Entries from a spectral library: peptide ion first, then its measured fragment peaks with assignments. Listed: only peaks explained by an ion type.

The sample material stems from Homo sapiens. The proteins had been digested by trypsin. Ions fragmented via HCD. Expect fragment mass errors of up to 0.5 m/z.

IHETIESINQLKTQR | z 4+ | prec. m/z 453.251
175.18 52 y1+
223.17 32 a2+
241.21 19 b4++
251.18 79 b2+
380.29 52 b3+
404.28 46 y3+
444.44 100 y7++
463.28 53 b4-H2O+
481.29 91 b4+
482.25 23 b4+ M+1
532.35 62 y4+
533.40 20 y4+ M+1
544.51 100 y9++
576.39 29 b5-H2O+
594.39 19 b5+
609.08 46 y10++
645.44 55 y5+
646.45 21 y5+ M+1
773.54 27 y6+
870.57 19 y7-NH3+
887.58 52 y7+
888.54 23 y7+ M+1
Estimated confidence: 0.99

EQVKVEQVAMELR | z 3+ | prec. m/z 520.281
175.15 20 y1+
240.16 20 b2-H2O+
258.11 9 b2+
274.79 7 y4++
288.22 26 y2+
339.22 12 b3-H2O+
357.17 14 b3+ or b6++
412.47 7 b7-H2O++
417.38 29 y3+
418.36 10 y3+ M+1
485.30 11 b4+
514.45 9 parent-H2O+++
548.36 63 y4+
549.34 22 y4+ M+1
566.38 14 b5-H2O+
584.42 14 b5+
602.10 15 y10++
619.41 100 y5+
620.38 42 y5+ M+1
651.64 9 y11++
695.42 18 b6-H2O+
696.53 10 b6-H2O+ M+1
718.47 23 y6+
719.47 12 y6+ M+1
823.48 21 b7-H2O+
824.48 12 b7-H2O+ M+1
841.46 10 b7+
Estimated confidence: 0.99

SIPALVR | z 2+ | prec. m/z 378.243
158.12 2 y1-NH3+
173.16 100 a2+
175.15 19 y1+
201.18 6 b2+
257.26 6 y2-NH3+
274.22 6 y2+
278.35 51 y5++
370.30 4 y3-NH3+
387.33 33 y3+
388.29 7 y3+ M+1
441.35 3 y4-NH3+
458.34 74 y4+
459.33 18 y4+ M+1
538.38 7 y5-NH3+
539.40 2 y5-NH3+ M+1
555.42 92 y5+
556.38 31 y5+ M+1
Estimated confidence: 0.98

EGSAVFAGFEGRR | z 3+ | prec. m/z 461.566
120.18 21 imm F
159.10 4 a2+
175.19 10 y1+
187.15 4 b2+
327.20 11 b4-H2O+
361.41 13 y6++
396.95 30 y7++
444.17 2 b5+
470.43 100 y8++
519.96 45 y9++
555.51 16 y10++
599.03 12 y11++
627.53 11 y12++
704.42 8 y6-NH3+
705.39 4 y6-NH3+ M+1
721.44 5 y6+
792.44 3 y7+
Estimated confidence: 0.99

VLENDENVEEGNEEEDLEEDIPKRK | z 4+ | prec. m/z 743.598
129.14 45 y1-H2O+
185.19 38 a2+
213.21 19 b2+
528.41 61 y4+
529.46 18 y4+ M+1
564.58 22 y9++
571.28 17 b5+
641.50 33 y5+
642.52 18 y5+ M+1
683.41 19 b6-NH3+
686.62 44 y11++
751.13 70 y12++
756.59 19 y6+
814.47 48 b7+
815.63 66 y13++
872.62 32 y14++
885.58 24 y7+
896.50 14 b8-NH3+
901.21 100 y15++
913.48 27 b8+
914.49 18 b8+ M+1
965.72 90 y16++
1014.69 21 y8+
1030.39 65 y17++
Estimated confidence: 0.99